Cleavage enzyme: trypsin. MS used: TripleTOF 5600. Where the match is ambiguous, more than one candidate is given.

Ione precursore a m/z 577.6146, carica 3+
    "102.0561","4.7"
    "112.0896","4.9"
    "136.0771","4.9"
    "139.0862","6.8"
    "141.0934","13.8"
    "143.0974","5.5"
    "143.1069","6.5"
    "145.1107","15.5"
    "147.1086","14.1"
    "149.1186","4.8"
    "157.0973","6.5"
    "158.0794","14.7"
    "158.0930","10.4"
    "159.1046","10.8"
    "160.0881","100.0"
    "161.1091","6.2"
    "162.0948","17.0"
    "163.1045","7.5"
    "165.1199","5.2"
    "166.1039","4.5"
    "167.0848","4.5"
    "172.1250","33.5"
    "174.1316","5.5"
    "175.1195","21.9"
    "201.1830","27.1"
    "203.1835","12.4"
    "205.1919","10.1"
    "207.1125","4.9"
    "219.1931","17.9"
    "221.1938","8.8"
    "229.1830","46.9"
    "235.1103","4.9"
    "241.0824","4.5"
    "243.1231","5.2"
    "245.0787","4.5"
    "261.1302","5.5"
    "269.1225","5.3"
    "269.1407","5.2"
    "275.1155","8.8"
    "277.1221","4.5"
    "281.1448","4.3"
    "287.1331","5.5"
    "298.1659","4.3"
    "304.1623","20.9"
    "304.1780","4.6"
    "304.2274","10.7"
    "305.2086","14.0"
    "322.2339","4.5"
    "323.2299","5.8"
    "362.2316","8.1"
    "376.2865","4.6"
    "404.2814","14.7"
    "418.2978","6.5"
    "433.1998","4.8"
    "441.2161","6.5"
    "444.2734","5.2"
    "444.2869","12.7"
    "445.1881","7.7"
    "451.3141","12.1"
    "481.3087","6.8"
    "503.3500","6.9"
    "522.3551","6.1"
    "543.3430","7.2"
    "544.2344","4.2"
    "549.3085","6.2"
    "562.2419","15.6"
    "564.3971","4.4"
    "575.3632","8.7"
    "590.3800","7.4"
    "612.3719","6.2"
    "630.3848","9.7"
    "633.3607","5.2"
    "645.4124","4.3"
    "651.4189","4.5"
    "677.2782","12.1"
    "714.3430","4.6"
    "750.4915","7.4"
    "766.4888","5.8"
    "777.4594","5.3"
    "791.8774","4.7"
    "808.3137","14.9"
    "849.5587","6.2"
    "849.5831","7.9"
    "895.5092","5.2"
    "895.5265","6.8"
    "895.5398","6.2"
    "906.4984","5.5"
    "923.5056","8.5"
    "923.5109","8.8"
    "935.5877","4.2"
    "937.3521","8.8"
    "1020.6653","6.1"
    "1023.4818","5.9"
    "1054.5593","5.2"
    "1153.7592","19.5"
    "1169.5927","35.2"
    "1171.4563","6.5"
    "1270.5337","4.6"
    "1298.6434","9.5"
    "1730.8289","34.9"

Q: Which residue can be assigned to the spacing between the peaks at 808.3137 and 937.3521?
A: The gap is 129.0384, which matches glutamate (E), residue mass 129.0426.

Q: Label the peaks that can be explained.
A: 175.1195 [y(1)], 304.1623 [y(2)], 433.1998 [y(3)], 562.2419 [y(4)], 677.2782 [y(5)], 808.3137 [y(6)], 937.3521 [y(7)], 1171.4563 [y(9)], 1270.5337 [y(10)], 923.5109 [b(5)], 1054.5593 [b(6)], 1169.5927 [b(7)], 1298.6434 [b(8)], 714.3430 [b(9)++], 158.0930 [y(1)-NH3], 287.1331 [y(2)-NH3], 544.2344 [y(4)-H2O], 630.3848 [b(3)-NH3], 777.4594 [b(4)-NH3], 906.4984 [b(5)-NH3], 895.5265 [a(5)], 1730.8289 [parent], 102.0561 [E immonium]

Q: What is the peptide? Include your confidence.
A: [+304.2054]-RVSFEMDEEER (99%)

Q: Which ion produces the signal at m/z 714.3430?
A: You are looking at b(9)++ at m/z 714.3430, which corresponds to the first 9 residues (RVSFEMDEE), charge 2+.

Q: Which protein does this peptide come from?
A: MICOS complex subunit Mic25 (Chchd6, Q91VN4), residues 11 to 21.